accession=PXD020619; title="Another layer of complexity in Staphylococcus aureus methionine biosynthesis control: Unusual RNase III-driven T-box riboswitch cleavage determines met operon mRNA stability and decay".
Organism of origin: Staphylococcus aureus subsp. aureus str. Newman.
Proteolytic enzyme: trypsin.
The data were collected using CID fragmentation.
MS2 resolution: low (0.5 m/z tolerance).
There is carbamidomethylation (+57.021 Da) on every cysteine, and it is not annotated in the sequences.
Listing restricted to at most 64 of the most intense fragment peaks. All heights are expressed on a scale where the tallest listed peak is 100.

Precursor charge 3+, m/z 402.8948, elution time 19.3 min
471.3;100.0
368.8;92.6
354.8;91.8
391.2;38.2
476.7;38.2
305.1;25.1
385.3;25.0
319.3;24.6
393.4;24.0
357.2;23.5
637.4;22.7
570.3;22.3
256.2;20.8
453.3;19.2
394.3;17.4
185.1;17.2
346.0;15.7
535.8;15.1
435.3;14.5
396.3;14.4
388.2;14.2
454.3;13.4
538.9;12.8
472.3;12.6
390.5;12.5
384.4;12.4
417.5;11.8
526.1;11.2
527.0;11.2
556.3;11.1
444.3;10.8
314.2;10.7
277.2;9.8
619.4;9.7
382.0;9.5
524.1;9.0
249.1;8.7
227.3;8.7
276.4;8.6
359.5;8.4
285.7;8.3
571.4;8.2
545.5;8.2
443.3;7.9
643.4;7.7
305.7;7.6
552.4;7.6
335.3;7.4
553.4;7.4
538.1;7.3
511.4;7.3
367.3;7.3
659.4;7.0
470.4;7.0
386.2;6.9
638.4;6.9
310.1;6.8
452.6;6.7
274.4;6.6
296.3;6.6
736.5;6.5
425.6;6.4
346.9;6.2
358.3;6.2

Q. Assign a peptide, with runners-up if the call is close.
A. K[+8.0142]HSYLVNTAR[+10.0083]
Confidence in the match: 99%
Other possibilities: n/a

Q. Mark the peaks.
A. y1 185.1; y2 256.2; y5++ 285.7; b5-H2O++ 310.1; b5++ 319.3; y3 357.2; y3 13C 358.3; b6++ 368.8; y4 471.3; y4 13C 472.3; b8++ 476.7; y9++ 535.8; y5 570.3; y5 13C 571.4; b5-H2O 619.4; b5 637.4; b5 13C 638.4; b6 736.5

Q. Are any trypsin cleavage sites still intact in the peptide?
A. Zero.

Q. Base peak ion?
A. The ion y4 gives the peak at m/z 471.3; it corresponds to the last 4 residues (NTAR), charge 1+.